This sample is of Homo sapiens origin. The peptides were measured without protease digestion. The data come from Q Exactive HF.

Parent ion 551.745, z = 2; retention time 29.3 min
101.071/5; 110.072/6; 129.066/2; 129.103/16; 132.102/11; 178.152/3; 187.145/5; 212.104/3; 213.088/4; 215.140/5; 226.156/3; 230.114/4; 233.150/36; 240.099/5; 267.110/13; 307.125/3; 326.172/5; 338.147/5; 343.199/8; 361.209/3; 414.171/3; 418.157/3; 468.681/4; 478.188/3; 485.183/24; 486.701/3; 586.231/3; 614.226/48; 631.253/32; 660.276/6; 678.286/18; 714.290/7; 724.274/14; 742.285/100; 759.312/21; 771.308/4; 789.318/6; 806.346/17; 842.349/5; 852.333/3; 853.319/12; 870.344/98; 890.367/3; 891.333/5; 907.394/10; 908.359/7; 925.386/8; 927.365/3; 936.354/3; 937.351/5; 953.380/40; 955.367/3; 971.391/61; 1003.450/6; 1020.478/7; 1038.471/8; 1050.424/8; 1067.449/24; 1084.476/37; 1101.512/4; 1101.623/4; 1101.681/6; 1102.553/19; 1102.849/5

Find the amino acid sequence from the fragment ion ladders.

Precursor record: m/z 551.745 | charge 2+ | neutral mass 1101.475 Da.

The y ions, taken from the C-terminus, build up from water plus a proton (19.018):
y1 132.102: +113.084 = L/I
y2 233.150: +101.048 = T
y3 361.209: +128.059 = Q
MH+ minus the last y ion: 741.27 = a stretch that the mass alone does not identify

From a start of one proton (1.007), the b ions read from the N-terminal end:
b2 267.110: +266.103 = a gap (could be E + H, in either order)
b3 338.147: +71.037 = A
b4 485.183: +147.036 = M(+15.99)
b5 614.226: +129.043 = E
b6 742.285: +128.059 = Q
b7 870.344: +128.059 = Q
b8 971.391: +101.047 = T
Difference between MH+ less water and the last b ion: 113.08 = L/I

These singly charged ions give only part of the sequence: {266.103}AM[Oxidation]EQQTL. I and L are not distinguished.

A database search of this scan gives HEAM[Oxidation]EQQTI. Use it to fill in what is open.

266.103 Da is HE, whose residues add up to 266.102.
Its calculated mass is 1101.476 Da, and the precursor gives 1101.475.

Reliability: very high, 99%
Peaks accounted for: y1 (132.102) | y2 (233.150) | y3 (361.209) | b2 (267.110) | b3 (338.147) | b4 (485.183) | b5 (614.226) | b6 (742.285) | b7 (870.344) | b8 (971.391) | y2-H2O (215.140) | y3-H2O (343.199) | b6-CH4SO (678.286) | b6-H2O (724.274) | b7-CH4SO (806.346) | b7-H2O (852.333) | b7-NH3 (853.319) | b8-CH4SO (907.394) | b8-H2O (953.380) | a5 (586.231) | a6 (714.290) | a7 (842.349) | internal QT-H2O (212.104) | internal QT (230.114) | imm Q (101.071) | imm H (110.072)